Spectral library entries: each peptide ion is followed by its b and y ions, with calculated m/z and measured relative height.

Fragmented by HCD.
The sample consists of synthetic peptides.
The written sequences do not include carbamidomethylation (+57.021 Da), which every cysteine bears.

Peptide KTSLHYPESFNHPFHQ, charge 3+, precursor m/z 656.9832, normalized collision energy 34
mz:147.076 y:100 id:y(1)
mz:230.150 y:5 id:b(2)
mz:284.135 y:37 id:y(2)
mz:284.166 y:5 id:b(5)++
mz:430.266 y:6 id:b(4)
mz:431.204 y:11 id:y(3)
mz:528.257 y:44 id:y(4)
mz:567.325 y:21 id:b(5)
mz:620.281 y:10 id:y(10)++
mz:665.315 y:6 id:y(5)
mz:701.812 y:10 id:y(11)++
mz:721.347 y:5 id:b(12)++
mz:730.388 y:16 id:b(6)
mz:779.358 y:6 id:y(6)
mz:1013.459 y:12 id:y(8)
mz:1239.554 y:21 id:y(10)
mz:1304.627 y:6 id:b(11)

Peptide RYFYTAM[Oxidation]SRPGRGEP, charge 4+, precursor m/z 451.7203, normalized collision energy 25
mz:116.071 y:10 id:y(1)
mz:315.655 y:2 id:b(4)++
mz:320.172 y:15 id:b(2)
mz:358.510 y:7 id:y(10)+++
mz:366.179 y:4 id:b(5)++
mz:384.709 y:1 id:y(7)++
mz:392.193 y:7 id:y(11)+++
mz:428.225 y:15 id:y(8)++
mz:446.547 y:5 id:y(12)+++
mz:467.240 y:72 id:b(3)
mz:501.743 y:42 id:y(9)++
mz:537.261 y:80 id:y(10)++
mz:587.785 y:100 id:y(11)++
mz:612.310 y:4 id:y(6)
mz:630.303 y:35 id:b(4)
mz:669.317 y:12 id:y(12)++
mz:731.351 y:7 id:b(5)
mz:802.388 y:2 id:b(6)

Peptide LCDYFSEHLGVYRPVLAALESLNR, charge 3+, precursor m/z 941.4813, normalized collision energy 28
mz:175.119 y:16 id:y(1)
mz:274.122 y:41 id:b(2)
mz:389.149 y:46 id:b(3)
mz:489.278 y:19 id:y(4)
mz:552.212 y:15 id:b(4)
mz:669.896 y:10 id:y(12)++
mz:699.281 y:9 id:b(5)
mz:751.428 y:21 id:y(13)++
mz:802.442 y:11 id:y(7)
mz:829.473 y:100 id:y(15)++
mz:886.015 y:47 id:y(16)++
mz:954.544 y:74 id:y(17)++
mz:1011.001 y:11 id:b(17)++
mz:1019.066 y:35 id:y(18)++
mz:1052.414 y:14 id:b(8)
mz:1062.582 y:96 id:y(19)++
mz:1136.116 y:91 id:y(20)++
mz:1182.684 y:13 id:y(11)
mz:1217.647 y:39 id:y(21)++
mz:1275.161 y:89 id:y(22)++

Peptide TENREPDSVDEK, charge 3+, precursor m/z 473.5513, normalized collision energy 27
mz:147.113 y:5 id:y(1)
mz:231.098 y:22 id:b(2)
mz:245.629 y:2 id:y(4)++
mz:276.155 y:21 id:y(2)
mz:315.646 y:5 id:b(5)++
mz:346.659 y:2 id:y(6)++
mz:364.172 y:3 id:b(6)++
mz:391.182 y:7 id:y(3)
mz:395.185 y:9 id:y(7)++
mz:421.686 y:6 id:b(7)++
mz:465.202 y:2 id:b(8)++
mz:490.251 y:5 id:y(4)
mz:501.242 y:4 id:b(4)
mz:537.757 y:6 id:y(9)++
mz:572.249 y:4 id:b(10)++
mz:577.283 y:16 id:y(5)
mz:594.778 y:100 id:y(10)++
mz:630.284 y:10 id:b(5)
mz:659.299 y:41 id:y(11)++
mz:692.310 y:6 id:y(6)
mz:789.362 y:7 id:y(7)